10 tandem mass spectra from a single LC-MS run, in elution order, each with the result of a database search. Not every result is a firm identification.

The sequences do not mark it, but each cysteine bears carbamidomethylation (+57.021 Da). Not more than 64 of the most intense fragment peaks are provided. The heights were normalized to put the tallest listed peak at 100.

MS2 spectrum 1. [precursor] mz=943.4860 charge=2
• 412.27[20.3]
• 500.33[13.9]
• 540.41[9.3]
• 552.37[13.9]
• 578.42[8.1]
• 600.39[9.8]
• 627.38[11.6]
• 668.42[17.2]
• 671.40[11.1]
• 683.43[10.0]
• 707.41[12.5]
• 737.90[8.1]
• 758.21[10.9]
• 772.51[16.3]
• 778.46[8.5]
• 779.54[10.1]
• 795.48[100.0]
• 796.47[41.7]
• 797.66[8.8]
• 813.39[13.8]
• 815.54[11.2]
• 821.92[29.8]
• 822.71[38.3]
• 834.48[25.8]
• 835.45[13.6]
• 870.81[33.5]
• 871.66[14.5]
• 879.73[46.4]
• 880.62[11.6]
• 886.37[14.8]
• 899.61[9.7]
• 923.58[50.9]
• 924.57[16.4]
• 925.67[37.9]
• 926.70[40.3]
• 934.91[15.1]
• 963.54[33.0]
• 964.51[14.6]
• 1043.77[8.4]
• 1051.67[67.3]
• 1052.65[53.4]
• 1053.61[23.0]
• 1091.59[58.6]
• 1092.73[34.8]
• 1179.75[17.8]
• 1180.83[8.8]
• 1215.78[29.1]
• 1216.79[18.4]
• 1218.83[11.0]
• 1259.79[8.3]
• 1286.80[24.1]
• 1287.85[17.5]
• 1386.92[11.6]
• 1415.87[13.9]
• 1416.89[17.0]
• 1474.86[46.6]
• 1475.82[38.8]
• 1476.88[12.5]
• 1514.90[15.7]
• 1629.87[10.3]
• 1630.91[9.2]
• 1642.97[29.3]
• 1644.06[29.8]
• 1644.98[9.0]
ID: QPDMSLIEETDRVKPK (tentative, 45%)
Peak identities:
m/z 879.73: y15(2+)
m/z 821.92: b14(2+) or y14-H2O(2+)
m/z 1642.97: b14 or y14-H2O
m/z 1514.90: b13
m/z 627.38: y5

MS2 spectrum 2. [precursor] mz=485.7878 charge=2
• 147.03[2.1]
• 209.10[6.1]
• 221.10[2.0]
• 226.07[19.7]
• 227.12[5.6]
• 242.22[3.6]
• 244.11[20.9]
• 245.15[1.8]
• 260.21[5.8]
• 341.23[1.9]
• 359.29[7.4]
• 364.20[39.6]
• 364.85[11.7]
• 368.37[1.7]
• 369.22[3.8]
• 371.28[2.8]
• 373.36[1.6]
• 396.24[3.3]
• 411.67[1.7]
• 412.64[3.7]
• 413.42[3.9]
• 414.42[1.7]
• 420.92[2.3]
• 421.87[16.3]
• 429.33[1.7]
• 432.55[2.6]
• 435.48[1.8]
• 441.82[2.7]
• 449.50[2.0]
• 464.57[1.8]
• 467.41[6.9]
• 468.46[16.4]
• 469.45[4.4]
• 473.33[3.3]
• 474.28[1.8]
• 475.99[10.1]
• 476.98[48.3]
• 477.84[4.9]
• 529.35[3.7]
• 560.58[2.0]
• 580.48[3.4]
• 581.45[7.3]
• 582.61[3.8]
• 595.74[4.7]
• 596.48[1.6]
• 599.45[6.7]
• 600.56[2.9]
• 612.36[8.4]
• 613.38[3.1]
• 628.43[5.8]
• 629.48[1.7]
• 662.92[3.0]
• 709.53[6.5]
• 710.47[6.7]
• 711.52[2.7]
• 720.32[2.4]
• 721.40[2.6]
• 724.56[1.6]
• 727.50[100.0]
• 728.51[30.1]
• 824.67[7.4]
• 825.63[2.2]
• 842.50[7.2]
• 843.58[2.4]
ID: KDPRDVLK (fairly confident, 95%)
PTMs: none | Elemental formula: C42H75N13O13 | Calculated mass: 969.5607 Da | Species: Bacillus subtilis
Peak identities:
m/z 727.50: y6
m/z 476.98: parent-H2O(2+)
m/z 364.20: y6(2+)
m/z 728.51: y6 iso1
m/z 244.11: b2
m/z 226.07: b2-H2O
m/z 421.87: y7(2+)
m/z 612.36: b5
m/z 359.29: y3
m/z 842.50: y7
m/z 710.47: y6-NH3
m/z 709.53: y6-H2O
m/z 260.21: y2
m/z 242.22: y2-H2O
m/z 843.58: y7 iso1

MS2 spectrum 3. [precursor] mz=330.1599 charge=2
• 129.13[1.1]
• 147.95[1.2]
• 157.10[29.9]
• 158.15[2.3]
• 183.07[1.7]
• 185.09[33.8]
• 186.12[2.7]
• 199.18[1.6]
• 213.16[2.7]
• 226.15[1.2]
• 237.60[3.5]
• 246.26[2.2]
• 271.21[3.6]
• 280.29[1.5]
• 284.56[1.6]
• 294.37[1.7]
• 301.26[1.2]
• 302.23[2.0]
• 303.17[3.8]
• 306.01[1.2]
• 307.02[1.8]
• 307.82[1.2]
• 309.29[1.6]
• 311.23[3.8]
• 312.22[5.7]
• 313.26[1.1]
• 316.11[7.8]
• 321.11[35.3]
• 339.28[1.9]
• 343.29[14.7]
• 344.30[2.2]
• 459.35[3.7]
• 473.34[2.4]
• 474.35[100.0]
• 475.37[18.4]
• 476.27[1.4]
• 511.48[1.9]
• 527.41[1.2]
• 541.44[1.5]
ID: unassigned

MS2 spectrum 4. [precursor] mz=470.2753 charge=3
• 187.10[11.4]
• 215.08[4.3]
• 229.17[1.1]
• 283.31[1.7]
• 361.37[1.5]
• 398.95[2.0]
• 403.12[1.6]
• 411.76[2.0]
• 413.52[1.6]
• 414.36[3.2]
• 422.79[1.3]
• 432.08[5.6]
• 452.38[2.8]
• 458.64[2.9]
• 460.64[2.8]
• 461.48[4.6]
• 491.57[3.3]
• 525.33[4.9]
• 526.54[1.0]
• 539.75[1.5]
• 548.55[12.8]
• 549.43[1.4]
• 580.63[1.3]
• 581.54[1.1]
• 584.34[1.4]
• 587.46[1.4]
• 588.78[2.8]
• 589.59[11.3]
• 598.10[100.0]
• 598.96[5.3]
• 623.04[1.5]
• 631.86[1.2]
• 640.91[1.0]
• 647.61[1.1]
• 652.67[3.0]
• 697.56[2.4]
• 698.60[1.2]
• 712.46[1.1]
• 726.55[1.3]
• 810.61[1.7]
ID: no peptide assigned

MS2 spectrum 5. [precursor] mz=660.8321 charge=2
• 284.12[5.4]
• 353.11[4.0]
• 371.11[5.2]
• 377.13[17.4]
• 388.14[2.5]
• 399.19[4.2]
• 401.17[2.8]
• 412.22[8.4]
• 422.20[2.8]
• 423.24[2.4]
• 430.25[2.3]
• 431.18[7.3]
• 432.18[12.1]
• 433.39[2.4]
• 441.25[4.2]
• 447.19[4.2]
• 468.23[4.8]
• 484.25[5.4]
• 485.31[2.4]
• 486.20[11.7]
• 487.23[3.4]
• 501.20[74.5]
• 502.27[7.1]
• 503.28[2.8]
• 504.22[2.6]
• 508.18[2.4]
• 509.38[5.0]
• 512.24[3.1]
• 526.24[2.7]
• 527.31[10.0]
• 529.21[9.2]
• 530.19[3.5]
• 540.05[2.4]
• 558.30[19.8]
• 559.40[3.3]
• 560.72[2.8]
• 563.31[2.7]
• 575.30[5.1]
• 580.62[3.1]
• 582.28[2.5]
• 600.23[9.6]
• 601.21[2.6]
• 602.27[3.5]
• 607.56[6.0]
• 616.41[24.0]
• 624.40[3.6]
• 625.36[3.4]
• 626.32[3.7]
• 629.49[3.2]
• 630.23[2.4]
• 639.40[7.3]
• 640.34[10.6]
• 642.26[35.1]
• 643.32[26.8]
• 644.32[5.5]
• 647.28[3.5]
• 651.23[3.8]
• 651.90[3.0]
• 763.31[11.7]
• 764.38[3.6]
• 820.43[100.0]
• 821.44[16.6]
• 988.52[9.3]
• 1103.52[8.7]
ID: KQMGIVYPADQA (fairly confident, 90%)
PTMs: none | Elemental formula: C58H93N15O18S | Calculated mass: 1319.6544 Da | Species: Bacillus subtilis
Peak identities:
m/z 820.43: b7
m/z 501.20: y5
m/z 616.41: b11(2+)
m/z 558.30: b5
m/z 821.44: b7 iso1
m/z 763.31: y7
m/z 640.34: b6-NH3
m/z 988.52: b9
m/z 1103.52: b10
m/z 639.40: b6-H2O
m/z 502.27: y5 iso1
m/z 484.25: y5-NH3
m/z 371.11: b3-NH3
m/z 764.38: y7 iso1
m/z 647.28: y6-NH3
m/z 559.40: b5 iso1
m/z 388.14: b3
m/z 485.31: y5-NH3 iso1

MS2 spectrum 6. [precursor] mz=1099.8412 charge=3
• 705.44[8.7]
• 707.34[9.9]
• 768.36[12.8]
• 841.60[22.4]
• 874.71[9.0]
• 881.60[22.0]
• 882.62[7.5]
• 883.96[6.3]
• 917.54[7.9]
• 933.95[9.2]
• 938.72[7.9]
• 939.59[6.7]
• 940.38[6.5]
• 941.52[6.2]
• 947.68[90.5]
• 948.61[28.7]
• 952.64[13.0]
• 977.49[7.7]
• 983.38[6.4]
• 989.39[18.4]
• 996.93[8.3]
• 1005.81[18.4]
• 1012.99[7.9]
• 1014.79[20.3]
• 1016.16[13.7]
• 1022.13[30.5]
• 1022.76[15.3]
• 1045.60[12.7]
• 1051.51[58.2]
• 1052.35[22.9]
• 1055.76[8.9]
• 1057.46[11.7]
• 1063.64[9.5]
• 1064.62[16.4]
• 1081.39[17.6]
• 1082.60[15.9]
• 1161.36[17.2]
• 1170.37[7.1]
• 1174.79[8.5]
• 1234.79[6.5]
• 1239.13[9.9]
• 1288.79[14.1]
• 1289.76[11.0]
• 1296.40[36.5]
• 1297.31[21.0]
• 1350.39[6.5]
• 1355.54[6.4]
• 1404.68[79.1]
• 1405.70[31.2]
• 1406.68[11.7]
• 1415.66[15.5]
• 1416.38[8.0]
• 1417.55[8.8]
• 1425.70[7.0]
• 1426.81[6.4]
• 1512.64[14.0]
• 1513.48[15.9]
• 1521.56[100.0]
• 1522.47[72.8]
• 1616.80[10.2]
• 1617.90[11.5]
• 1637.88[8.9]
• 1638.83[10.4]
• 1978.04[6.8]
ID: not identified

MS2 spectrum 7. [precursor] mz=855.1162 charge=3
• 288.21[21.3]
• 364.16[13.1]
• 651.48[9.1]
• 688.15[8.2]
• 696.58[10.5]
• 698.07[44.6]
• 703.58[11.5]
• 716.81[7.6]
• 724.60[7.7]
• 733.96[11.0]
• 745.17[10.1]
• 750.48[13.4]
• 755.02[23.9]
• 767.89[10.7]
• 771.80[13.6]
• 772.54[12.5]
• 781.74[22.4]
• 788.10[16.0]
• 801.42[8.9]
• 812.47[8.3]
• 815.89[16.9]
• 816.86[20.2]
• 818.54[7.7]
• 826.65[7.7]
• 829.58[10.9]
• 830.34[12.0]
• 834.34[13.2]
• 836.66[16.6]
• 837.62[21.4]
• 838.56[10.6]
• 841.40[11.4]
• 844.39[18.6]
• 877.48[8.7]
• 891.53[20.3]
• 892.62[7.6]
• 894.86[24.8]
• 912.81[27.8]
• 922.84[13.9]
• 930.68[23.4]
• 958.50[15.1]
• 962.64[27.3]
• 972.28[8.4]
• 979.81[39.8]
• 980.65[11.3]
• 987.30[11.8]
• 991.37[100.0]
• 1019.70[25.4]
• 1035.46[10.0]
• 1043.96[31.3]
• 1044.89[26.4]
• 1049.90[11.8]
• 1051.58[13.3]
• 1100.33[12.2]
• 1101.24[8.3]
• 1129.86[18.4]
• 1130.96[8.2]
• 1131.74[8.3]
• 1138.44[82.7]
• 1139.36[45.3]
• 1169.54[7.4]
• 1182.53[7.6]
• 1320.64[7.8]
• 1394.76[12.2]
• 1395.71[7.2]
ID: SYLIKNGWILNENGEKTEADIR (fairly confident, 95%)
PTMs: none | Elemental formula: C113H179N31O37 | Calculated mass: 2562.3078 Da | Species: Bacillus subtilis
Peak identities:
m/z 1138.44: b20(2+)
m/z 979.81: y17(2+)
m/z 1043.96: y18(2+)
m/z 962.64: b8
m/z 894.86: y15(2+)
m/z 930.68: b16(2+)
m/z 288.21: y2
m/z 922.84: y16(2+)
m/z 364.16: b3
m/z 696.58: y18(3+)
m/z 745.17: y13(2+)
m/z 801.42: y14(2+)
m/z 716.81: b12(2+)

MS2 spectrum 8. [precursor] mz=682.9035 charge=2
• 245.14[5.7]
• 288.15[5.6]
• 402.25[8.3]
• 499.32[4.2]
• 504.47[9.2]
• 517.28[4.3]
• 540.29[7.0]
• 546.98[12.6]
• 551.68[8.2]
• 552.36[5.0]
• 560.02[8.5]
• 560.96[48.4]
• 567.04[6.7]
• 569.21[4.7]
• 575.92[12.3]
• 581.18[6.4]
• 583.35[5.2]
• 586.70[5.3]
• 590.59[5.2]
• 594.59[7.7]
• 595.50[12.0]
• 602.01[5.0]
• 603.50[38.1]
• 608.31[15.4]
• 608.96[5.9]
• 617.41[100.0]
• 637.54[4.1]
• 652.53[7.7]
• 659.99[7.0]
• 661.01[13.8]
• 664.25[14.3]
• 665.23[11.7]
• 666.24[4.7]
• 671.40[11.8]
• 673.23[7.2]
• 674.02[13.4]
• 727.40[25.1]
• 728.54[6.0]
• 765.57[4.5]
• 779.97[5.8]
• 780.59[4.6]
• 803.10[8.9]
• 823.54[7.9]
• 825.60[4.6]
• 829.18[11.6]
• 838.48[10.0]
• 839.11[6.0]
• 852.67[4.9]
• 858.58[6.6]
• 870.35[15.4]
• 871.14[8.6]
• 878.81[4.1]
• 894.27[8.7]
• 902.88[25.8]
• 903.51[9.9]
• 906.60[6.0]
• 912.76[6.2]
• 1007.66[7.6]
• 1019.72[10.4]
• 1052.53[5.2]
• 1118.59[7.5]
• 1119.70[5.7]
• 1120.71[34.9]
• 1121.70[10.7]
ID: TITHSPKELIIL (fairly confident, 90%)
PTMs: none | Elemental formula: C63H109N15O18 | Calculated mass: 1363.8075 Da | Species: Bacillus subtilis
Peak identities:
m/z 617.41: b11(2+)
m/z 560.96: b10(2+)
m/z 1120.71: b10
m/z 674.02: parent-H2O(2+)
m/z 575.92: y10(2+)
m/z 1121.70: b10 iso1
m/z 504.47: b9(2+)
m/z 894.27: b8
m/z 1007.66: b9
m/z 540.29: b5
m/z 912.76: y8
m/z 245.14: y2
m/z 288.15: a3
m/z 825.60: y7
m/z 765.57: b7

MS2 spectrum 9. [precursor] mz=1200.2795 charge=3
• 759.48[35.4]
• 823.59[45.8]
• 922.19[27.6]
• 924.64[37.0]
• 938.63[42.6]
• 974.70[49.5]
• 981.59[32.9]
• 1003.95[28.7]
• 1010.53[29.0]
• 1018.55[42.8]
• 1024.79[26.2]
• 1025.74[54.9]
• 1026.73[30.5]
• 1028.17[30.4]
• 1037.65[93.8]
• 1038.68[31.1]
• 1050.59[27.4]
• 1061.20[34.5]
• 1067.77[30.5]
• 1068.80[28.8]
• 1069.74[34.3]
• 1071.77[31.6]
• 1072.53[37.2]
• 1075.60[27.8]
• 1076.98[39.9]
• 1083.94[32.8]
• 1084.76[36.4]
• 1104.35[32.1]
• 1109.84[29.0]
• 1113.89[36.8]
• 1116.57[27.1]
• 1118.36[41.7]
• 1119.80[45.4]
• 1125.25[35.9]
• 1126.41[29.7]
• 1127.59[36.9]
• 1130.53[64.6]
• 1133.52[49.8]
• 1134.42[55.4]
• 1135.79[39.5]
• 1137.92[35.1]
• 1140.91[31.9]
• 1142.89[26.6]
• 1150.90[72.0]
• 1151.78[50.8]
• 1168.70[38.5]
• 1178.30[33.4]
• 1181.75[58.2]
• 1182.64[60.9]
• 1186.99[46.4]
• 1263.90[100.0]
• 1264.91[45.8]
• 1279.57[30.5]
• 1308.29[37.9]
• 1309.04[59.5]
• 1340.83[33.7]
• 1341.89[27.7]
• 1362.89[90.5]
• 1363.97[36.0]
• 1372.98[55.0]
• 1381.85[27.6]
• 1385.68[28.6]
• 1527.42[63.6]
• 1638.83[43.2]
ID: TSNDEPLVKGADIPVDITDQKVILVDDVLYTGR (fairly confident, 90%)
PTMs: none | Elemental formula: C158H260N40O55 | Calculated mass: 3597.8778 Da | Species: Bacillus subtilis
Peak identities:
m/z 1263.90: y11
m/z 1037.65: y9
m/z 1362.89: y12
m/z 1150.90: y10
m/z 1130.53: y20(2+)
m/z 1151.78: y10 iso1
m/z 974.70: y17(2+)
m/z 1186.99: y21(2+)
m/z 823.59: y7
m/z 1264.91: y11 iso1
m/z 938.63: y8
m/z 1168.70: b22(2+)
m/z 1308.29: y24(2+)
m/z 1363.97: y12 iso1
m/z 1340.83: b13
m/z 1038.68: y9 iso1
m/z 1341.89: b13 iso1

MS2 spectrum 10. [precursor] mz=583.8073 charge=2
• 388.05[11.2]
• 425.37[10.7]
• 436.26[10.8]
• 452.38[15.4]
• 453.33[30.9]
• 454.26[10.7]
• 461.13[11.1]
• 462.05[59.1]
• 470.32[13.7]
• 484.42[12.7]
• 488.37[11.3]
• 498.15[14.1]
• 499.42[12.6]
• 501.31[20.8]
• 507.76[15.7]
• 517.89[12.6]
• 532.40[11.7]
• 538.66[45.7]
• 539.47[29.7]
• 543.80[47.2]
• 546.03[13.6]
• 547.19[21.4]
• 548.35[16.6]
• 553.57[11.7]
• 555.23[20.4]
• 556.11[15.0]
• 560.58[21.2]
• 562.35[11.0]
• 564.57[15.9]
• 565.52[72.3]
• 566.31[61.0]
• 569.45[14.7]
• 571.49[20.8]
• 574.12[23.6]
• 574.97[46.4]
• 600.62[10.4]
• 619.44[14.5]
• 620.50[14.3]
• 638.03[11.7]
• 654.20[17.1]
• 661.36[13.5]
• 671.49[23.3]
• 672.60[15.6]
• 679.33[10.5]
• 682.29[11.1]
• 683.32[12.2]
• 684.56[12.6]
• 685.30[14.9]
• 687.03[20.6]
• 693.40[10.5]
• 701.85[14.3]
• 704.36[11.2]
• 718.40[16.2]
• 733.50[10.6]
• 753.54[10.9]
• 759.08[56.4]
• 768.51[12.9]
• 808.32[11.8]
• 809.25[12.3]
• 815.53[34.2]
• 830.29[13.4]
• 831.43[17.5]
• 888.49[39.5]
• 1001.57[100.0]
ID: none found

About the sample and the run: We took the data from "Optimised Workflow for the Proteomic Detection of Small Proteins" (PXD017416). The specimen is from Bacillus subtilis subsp. subtilis str. 168. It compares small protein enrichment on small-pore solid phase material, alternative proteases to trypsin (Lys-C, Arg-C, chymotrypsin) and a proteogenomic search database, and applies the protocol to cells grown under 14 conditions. Sample details: strain: 168 trp+; material: cells (intracellular proteins); extract: Arg-C digest; method: LTQ Orbitrap Elite, CID. The digesting enzyme was trypsin. Fragmentation mode: CID. Fragment tolerance: 0.5 m/z.